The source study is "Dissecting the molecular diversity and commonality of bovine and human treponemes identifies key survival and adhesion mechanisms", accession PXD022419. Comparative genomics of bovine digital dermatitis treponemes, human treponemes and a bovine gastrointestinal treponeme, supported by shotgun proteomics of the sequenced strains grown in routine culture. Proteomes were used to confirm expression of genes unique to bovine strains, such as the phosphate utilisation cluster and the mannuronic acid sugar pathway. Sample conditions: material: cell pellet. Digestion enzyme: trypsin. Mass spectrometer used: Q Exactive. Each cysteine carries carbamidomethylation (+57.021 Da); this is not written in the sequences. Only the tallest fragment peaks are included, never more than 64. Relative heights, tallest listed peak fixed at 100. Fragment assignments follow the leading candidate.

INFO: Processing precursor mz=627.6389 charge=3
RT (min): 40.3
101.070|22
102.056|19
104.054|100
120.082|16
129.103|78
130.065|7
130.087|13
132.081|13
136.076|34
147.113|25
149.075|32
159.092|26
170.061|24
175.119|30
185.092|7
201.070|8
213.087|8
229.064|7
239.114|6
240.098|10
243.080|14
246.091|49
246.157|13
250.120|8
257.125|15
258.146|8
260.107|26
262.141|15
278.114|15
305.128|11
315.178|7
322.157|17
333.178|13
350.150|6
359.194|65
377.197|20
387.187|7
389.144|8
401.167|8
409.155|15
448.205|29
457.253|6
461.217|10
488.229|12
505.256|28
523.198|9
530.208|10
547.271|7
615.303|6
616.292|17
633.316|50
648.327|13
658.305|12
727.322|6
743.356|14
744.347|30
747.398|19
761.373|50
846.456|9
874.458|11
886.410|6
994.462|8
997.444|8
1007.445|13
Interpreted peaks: 101.070 [immonium Q] | 102.056 [immonium E] | 104.054 [immonium M] | 136.076 [immonium Y] | 159.092 [immonium W] | 175.119 [y1] | 246.157 [y2] | 322.157 [a2] | 350.150 [b2] | 377.197 [y3] | 401.167 [internal PSSE] | 461.217 [b3-NH3] | 488.229 [y4-NH3] | 505.256 [y4] | 530.208 [internal PSSEE] | 616.292 [y5-NH3] | 633.316 [y5] | 744.347 [y6-NH3] | 761.373 [y6] | 874.458 [y7] | 1007.445 [b8]
Peptide matches:
- WYKPSSEELQQQMAR | 99%
Chemical formula: C82H125N23O26S | Mass error: +3.3 ppm | Matched intensity: 43% | Backbone bonds with an ion: 8 of 14 | From protein: Uncharacterized protein (HMPREF9195_00840, A0AA87NSV0) | Precursor neutral mass: 1879.895 Da | Order taken from the database: W1-Y2, K3-E8